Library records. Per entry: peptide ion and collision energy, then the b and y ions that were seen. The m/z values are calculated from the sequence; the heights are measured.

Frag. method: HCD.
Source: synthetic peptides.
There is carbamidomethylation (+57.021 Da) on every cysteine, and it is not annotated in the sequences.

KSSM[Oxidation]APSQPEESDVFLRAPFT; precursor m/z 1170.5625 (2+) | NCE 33
1507.743|71 "y(13)"
1410.690|5 "y(12)"
1390.579|3 "b(13)"
1281.647|22 "y(11)"
1188.520|5 "b(11)"
1152.605|55 "y(10)"
1111.033|13 "b(20)(2+)"
1106.515|6 "y(20)(2+)"
1065.573|19 "y(9)"
1059.478|7 "b(10)"
988.973|18 "b(18)(2+)"
953.454|20 "b(17)(2+)"
950.546|100 "y(8)"
945.965|15 "y(17)(2+)"
930.435|3 "b(9)"
910.447|31 "y(16)(2+)"
851.477|53 "y(7)"
833.382|67 "b(8)"
754.375|11 "y(13)(2+)"
704.409|27 "y(6)"
641.327|12 "y(11)(2+)"
591.325|47 "y(5)"
521.239|78 "b(5)"
450.202|13 "b(4)"
435.224|13 "y(4)"
364.187|30 "y(3)"
303.166|11 "b(3)"
267.134|9 "y(2)"
216.134|8 "b(2)"

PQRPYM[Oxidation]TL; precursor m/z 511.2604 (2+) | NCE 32
924.461|35 "y(7)"
890.419|13 "b(7)"
796.402|23 "y(6)"
789.371|49 "b(6)"
642.336|43 "b(5)"
640.301|6 "y(5)"
445.713|29 "b(7)(2+)"
395.189|100 "b(6)(2+)"
382.220|34 "b(3)"
321.672|34 "b(5)(2+)"
233.150|35 "y(2)"
226.119|15 "b(2)"
132.102|26 "y(1)"

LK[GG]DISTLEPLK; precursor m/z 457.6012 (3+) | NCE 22
1014.547|3 "b(8)"
885.504|9 "b(7)"
787.456|36 "y(7)"
772.420|55 "b(6)"
700.424|89 "y(6)"
671.372|31 "b(5)"
629.356|7 "y(10)(2+)"
599.376|100 "y(5)"
584.340|50 "b(4)"
508.287|4 "y(9)(2+)"
486.292|77 "y(4)"
471.256|32 "b(3)"
394.232|10 "y(7)(2+)"
386.714|3 "b(6)(2+)"
357.250|77 "y(3)"
356.229|5 "b(2)"
350.716|27 "y(6)(2+)"
336.190|15 "b(5)(2+)"
300.192|21 "y(5)(2+)"
260.197|3 "y(2)"
236.132|3 "b(3)(2+)"
147.113|16 "y(1)"

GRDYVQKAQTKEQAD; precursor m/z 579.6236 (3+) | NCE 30
1018.516|12 "y(9)"
918.479|4 "b(8)"
890.421|36 "y(8)"
847.442|24 "b(7)"
819.384|24 "y(7)"
766.894|20 "b(13)(2+)"
762.370|4 "y(13)(2+)"
719.347|92 "b(6)"
702.865|20 "b(12)(2+)"
691.326|32 "y(6)"
638.344|16 "b(11)(2+)"
591.289|76 "b(5)"
590.278|12 "y(5)"
574.296|100 "b(10)(2+)"
573.791|8 "y(10)(2+)"
523.773|16 "b(9)(2+)"
509.762|16 "y(9)(2+)"
492.220|20 "b(4)"
462.183|4 "y(4)"
459.743|56 "b(8)(2+)"
424.225|4 "b(7)(2+)"
360.177|8 "b(6)(2+)"
333.140|4 "y(3)"
329.157|12 "b(3)"
205.082|20 "y(2)"
134.045|28 "y(1)"

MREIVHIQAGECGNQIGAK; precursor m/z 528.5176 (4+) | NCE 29
879.487|10 "b(7)"
862.404|11 "b(15)(2+)"
847.409|8 "y(8)"
798.375|15 "b(14)(2+)"
766.403|9 "b(6)"
741.860|14 "y(14)(2+)"
741.353|20 "b(13)(2+)"
712.842|20 "b(12)(2+)"
687.378|32 "y(7)"
632.827|100 "b(11)(2+)"
630.357|20 "y(6)"
629.344|9 "b(5)"
575.272|14 "b(15)(3+)"
568.306|60 "b(10)(2+)"
539.795|32 "b(9)(2+)"
516.314|20 "y(5)"
504.276|36 "b(8)(2+)"
494.571|4 "b(13)(3+)"
440.247|3 "b(7)(2+)"
388.255|30 "y(4)"
383.705|16 "b(6)(2+)"
275.171|47 "y(3)"
218.150|3 "y(2)"
147.113|19 "y(1)"

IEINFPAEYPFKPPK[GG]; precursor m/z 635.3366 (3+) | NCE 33
1287.673|5 "y(10)"
1190.620|3 "y(9)"
1119.583|3 "y(8)"
990.541|12 "y(7)"
914.462|7 "b(8)"
827.477|49 "y(6)"
785.419|4 "b(7)"
730.425|11 "y(5)"
717.874|4 "y(11)(2+)"
644.340|7 "y(10)(2+)"
617.329|15 "b(5)"
583.356|12 "y(4)"
495.774|2 "y(7)(2+)"
470.261|12 "b(4)"
455.261|100 "y(3)"
414.242|30 "y(6)(2+)"
358.208|9 "y(2)"
356.218|8 "b(3)"
261.156|6 "y(1)"
243.134|36 "b(2)"
228.134|19 "y(3)(2+)"

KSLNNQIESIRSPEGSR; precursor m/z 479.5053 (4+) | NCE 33
685.363|10 "b(6)"
679.855|2 "y(12)(2+)"
632.300|4 "y(6)"
615.826|26 "y(11)(2+)"
559.283|100 "y(10)(2+)"
557.304|4 "b(5)"
545.268|3 "y(5)"
494.762|41 "y(9)(2+)"
451.246|6 "y(8)(2+)"
448.215|1 "y(4)"
443.261|4 "b(4)"
394.704|3 "y(7)(2+)"
343.185|4 "b(6)(2+)"
329.218|4 "b(3)"
319.172|8 "y(3)"
279.156|8 "b(5)(2+)"
262.151|1 "y(2)"
216.134|2 "b(2)"
175.119|10 "y(1)"

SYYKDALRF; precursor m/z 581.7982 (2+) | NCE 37
1075.557|2 "y(8)"
912.494|91 "y(7)"
749.430|81 "y(6)"
621.336|100 "y(5)"
538.282|3 "y(8)(2+)"
506.309|69 "y(4)"
456.751|7 "y(7)(2+)"
435.271|6 "y(3)"
375.219|12 "y(6)(2+)"
322.187|6 "y(2)"
251.103|34 "b(2)"
166.086|15 "y(1)"

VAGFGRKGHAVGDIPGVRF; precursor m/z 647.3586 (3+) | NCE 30
1030.568|14 "y(10)"
981.538|4 "b(10)"
959.531|29 "y(9)"
921.000|25 "y(18)(2+)"
910.501|11 "b(9)"
885.482|57 "y(17)(2+)"
860.462|54 "y(8)"
856.971|7 "y(16)(2+)"
803.441|11 "y(7)"
783.437|14 "y(15)(2+)"
688.414|57 "y(6)"
683.373|36 "b(14)(2+)"
626.831|64 "b(13)(2+)"
584.317|7 "y(11)(2+)"
575.330|100 "y(5)"
569.317|7 "b(12)(2+)"
540.807|46 "b(11)(2+)"
491.272|61 "b(10)(2+)"
478.277|11 "y(4)"
455.754|43 "b(9)(2+)"
288.169|11 "y(5)(2+)"
228.134|14 "b(3)"
171.113|32 "b(2)"
166.086|7 "y(1)"